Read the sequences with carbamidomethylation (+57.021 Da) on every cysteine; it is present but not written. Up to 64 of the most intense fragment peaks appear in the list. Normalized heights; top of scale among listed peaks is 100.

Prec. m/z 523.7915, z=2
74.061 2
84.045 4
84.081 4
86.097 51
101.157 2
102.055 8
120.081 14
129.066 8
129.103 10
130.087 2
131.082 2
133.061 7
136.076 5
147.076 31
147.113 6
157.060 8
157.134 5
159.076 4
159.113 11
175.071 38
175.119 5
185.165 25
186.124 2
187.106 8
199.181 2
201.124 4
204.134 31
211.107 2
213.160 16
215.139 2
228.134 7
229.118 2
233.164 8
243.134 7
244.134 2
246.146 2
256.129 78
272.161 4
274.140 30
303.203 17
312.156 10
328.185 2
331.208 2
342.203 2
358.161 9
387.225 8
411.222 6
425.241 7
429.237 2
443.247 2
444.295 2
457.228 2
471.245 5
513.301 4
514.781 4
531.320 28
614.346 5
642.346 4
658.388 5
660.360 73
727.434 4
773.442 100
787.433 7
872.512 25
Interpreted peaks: y1 147.113, y2 204.134, y3 303.203, y5 531.320, y6 660.360, y7 773.442, y8 872.512, b2 175.071, b3 274.140, b4 387.225, y1-H2O 129.103, y1-NH3 130.087, y2-H2O 186.124, y2-NH3 187.106, y5-H2O 513.301, y6-H2O 642.346, b2-H2O 157.060, b3-H2O 256.129, a2 147.076, a3 246.146, precursor-H2O(2+) 514.781, internal-VL-CO 185.165, internal-S[+27.9949]I-CO 201.124, internal-S[+27.9949]I-H2O 211.107, internal-VL 213.160, internal-LE-CO 215.139, internal-S[+27.9949]I 229.118, internal-LE 243.134, internal-S[+27.9949]IV 328.185, internal-VLE 342.203, internal-LES[+27.9949] 358.161, internal-SVLE 429.237, internal-VLES[+27.9949] 457.228, internal-LES[+27.9949]I 471.245, imm(E-H2O) 84.045, imm(K-NH3) 84.081, imm(L/I) 86.097, imm(E) 102.055
First choice: SSVLES[+27.9949]IVGK - 90%
Elemental formula: C45H79N11O17
Backbone bonds with an ion: 7 of 9
Precursor neutral mass: 1045.568 Da

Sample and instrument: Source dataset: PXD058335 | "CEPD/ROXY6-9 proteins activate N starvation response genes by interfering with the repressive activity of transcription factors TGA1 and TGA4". The specimen is from Arabidopsis thaliana. Sample conditions: strain: Col-0; material: root; treatment: biotin 150 µM, 1 h; extract: streptavidin pull-down of biotinylated proteins. Digestion: trypsin. Run on Q Exactive HF. The software merged each recognised isotope cluster into one peak at charge 1.